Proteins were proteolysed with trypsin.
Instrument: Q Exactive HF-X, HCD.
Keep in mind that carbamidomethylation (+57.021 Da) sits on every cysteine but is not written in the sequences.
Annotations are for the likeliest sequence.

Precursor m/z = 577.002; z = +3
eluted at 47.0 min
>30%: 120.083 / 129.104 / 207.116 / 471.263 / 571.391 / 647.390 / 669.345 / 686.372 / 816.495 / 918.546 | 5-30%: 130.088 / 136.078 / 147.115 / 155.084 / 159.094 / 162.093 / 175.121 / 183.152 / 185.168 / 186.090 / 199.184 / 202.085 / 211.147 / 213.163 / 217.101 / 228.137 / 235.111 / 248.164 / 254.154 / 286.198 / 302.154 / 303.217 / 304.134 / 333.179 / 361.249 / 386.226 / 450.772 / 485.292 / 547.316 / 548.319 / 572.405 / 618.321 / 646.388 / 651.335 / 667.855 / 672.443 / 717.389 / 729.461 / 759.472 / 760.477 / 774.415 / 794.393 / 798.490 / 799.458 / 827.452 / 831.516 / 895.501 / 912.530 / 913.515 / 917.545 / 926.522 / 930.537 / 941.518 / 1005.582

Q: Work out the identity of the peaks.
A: y1 +K 147.12; y2 +T 248.16; y3 +L 361.25; y5 +PL 571.39; y5^2 286.20; y6 +T 672.44; y7 +G 729.46; y8 +S 816.50; y9 +N 930.54; b3 +KWA 386.23; b4 +V 485.29; b6 +SN 686.37; b7 +I 799.46; y1-H2O 129.10; y1-NH3 130.09; y8-H2O 798.49; y9-H2O 912.53; y9-NH3 913.52; b6-NH3 669.35; immonium W 159.09

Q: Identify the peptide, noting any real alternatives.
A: KWAVSNINSGTPLLTK
Match probability: 99%
Probable second peptide in the scan: FSSAIVTLGEK [z=2] - b2 235.11; y3 333.18; y5 547.32; y6 646.39; y7 759.47; y9 917.55